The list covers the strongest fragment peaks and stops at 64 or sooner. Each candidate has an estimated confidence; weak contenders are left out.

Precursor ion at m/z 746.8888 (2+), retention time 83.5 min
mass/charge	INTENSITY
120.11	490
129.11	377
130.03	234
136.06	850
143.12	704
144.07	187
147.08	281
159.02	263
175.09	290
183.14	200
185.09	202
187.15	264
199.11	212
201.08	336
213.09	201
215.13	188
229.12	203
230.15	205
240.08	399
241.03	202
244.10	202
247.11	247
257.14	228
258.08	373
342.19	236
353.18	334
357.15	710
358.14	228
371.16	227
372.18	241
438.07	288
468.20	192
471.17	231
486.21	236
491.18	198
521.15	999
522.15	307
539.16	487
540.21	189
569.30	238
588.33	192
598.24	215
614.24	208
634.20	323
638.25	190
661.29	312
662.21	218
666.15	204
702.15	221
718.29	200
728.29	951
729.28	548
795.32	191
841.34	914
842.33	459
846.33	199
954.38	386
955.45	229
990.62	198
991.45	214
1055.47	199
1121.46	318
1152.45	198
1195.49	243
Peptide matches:
* [Gln->pyro-Glu]-QYYTLLNQEPLK (prob. 0.99)
Elemental formula: C70H105N15O21 | Calculated monoisotopic mass: 1491.7609 Da | Explained intensity: 49% | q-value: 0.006 | Species: Exaiptasia diaphana | Order taken from the database: Q1-Y3, P10-L11
Assigned peaks:
129.11 → y1-H2O
136.06 → Y immonium
147.08 → y1
247.11 → a2
258.08 → b2-NH3
357.15 → y3
358.14 → y3 isotope
438.07 → b3
468.20 → y4-H2O
486.21 → y4
521.15 → b4-H2O
522.15 → b4-H2O isotope
539.16 → b4
540.21 → b4 isotope
614.24 → y5
634.20 → b5-H2O
728.29 → y6
729.28 → y6 isotope
841.34 → y7
842.33 → y7 isotope
954.38 → y8
955.45 → y8 isotope
1055.47 → y9

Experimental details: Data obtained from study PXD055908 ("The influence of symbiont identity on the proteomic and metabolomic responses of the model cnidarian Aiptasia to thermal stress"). Taxonomy: Exaiptasia diaphana. Conditions of this sample: material: host tissue fraction (symbionts removed). Protease: trypsin. MS/MS on Orbitrap Fusion Lumos, fragmentation by HCD. Fragments were measured at unit resolution, so match them within 0.5 m/z.